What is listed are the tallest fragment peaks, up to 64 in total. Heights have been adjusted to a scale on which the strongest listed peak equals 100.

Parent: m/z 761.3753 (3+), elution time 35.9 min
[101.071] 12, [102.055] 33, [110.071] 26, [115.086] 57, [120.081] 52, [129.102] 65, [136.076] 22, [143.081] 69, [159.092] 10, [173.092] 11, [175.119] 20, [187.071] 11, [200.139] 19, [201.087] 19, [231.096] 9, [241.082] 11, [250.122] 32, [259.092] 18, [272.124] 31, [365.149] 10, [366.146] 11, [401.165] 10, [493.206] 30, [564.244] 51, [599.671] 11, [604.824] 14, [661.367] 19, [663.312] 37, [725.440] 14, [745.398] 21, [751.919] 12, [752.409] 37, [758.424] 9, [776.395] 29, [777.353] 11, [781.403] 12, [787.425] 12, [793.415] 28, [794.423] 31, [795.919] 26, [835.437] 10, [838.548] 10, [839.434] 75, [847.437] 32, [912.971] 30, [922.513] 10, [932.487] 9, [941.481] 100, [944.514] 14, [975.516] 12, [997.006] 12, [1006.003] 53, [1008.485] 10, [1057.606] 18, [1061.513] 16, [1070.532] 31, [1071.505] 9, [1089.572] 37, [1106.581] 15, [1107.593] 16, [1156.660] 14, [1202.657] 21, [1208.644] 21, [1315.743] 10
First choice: AAEEGFSTC(+71.04)LINKALVAGADCK
Probability: 0.90
Could also be: nothing close
Molecular formula: C97H160N26O33S2
Mass error: -1.8 ppm
Bond coverage: 17 of 21
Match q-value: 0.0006
From protein: Methylmalonyl-CoA mutase (Amuc_1984, B2UNS9)
Residues: 501-522
Organism: Akkermansia muciniphila
Neutral mass: 2281.104 Da
Peak labels:
  941.481 y18²⁺
  839.434 y16²⁺
  143.081 b2
  129.102 y1-H2O
  115.086 a2
  1006.003 y19²⁺
  120.081 imm(F)
  564.244 y6
  663.312 y7
  1089.572 y11
  102.055 imm(E)
  847.437 y9
  250.122 y2
  1070.532 y20²⁺
  272.124 b3
  493.206 y5
  912.971 y17²⁺
  776.395 y8
  795.919 y15²⁺
  1202.657 y12
  745.398 y14²⁺
  200.139 KA internal
  201.087 AE internal
  259.092 EE internal
  1061.513 y20-H2O²⁺
  997.006 y19-H2O²⁺
  241.082 EE-H2O internal
  187.071 EG internal
  173.092 AE-CO internal
  365.149 y3
  1315.743 y13
  401.165 b4
  1008.485 b20-NH3²⁺
  231.096 EE-CO internal

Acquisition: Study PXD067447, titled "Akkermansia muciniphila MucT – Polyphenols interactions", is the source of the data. The specimen is from Akkermansia muciniphila ATCC BAA-835. Sample conditions: strain: MucT (ATCC BAA-835); material: cells; medium: basal medium; treatment: vehicle control; time: 21 h. The digest was prepared with trypsin. Which instrument and fragmentation? Orbitrap Exploris 480 and HCD.